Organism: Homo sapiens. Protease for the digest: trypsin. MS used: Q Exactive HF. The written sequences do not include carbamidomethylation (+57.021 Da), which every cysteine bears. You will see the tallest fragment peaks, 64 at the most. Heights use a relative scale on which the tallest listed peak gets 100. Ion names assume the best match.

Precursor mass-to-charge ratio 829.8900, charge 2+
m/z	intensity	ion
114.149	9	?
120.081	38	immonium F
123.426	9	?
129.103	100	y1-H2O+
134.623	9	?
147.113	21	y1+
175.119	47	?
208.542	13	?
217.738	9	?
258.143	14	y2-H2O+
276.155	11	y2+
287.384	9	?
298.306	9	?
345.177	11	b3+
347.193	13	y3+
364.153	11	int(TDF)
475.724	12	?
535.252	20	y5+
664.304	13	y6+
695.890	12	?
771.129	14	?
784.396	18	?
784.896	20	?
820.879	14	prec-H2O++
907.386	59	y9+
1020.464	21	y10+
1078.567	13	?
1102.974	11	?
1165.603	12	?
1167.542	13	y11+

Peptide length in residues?
Peptide length = 15 residues.

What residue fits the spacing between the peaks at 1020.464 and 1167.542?
Spacing 147.078 -> phenylalanine (F), residue mass 147.068.

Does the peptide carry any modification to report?
No modification to report.

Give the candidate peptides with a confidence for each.
KTDFFIGGEEGMAEK
Match confidence: confident
Next best: nothing close

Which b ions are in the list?
b3.

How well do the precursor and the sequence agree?
Theoretical m/z 829.8902; mass error -0.2 ppm.